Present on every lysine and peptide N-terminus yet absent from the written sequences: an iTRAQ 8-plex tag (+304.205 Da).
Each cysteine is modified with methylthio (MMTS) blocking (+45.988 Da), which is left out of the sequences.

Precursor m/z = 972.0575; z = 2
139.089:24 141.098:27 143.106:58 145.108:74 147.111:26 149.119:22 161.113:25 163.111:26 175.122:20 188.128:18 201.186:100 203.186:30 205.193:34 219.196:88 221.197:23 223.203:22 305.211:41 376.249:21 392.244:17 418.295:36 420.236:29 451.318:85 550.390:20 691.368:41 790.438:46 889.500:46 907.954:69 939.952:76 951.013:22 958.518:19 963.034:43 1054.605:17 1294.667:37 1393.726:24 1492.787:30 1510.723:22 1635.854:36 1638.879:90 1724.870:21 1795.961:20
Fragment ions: y1 451.318; y2 550.390; y6 1054.605; b1 392.244; b4 691.368; b5 790.438; b6 889.500; b9 1294.667; b10 1393.726; b11 1492.787; precursor-18^2+ 963.034; cleaved tag 305.211
ID: SGNQVVFEEVVK
Reliability: 99%
Modifications: only the fixed ones
Calculated monoisotopic mass: 1942.0985 Da
Mass error: +1.0 ppm
Cleavages seen: 7 of 11
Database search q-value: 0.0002
Protein: Putative SGNH hydrolase-type esterase domain-containing protein (Lalb_Chr09g0328001, A0A6A4Q167)
Position in protein: 198-209
Neutral mass: 1942.100 Da
Order not shown by the fragments: G2-Q4, F7-E9

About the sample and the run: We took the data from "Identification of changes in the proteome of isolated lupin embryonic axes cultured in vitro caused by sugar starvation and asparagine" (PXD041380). The study's record names Lupinus albus and Lupinus mutabilis. Sample conditions: material: embryonic axes; time: 96 h in vitro culture; medium: Heller medium. The digesting enzyme was trypsin. Mass spectrometer: Q Exactive.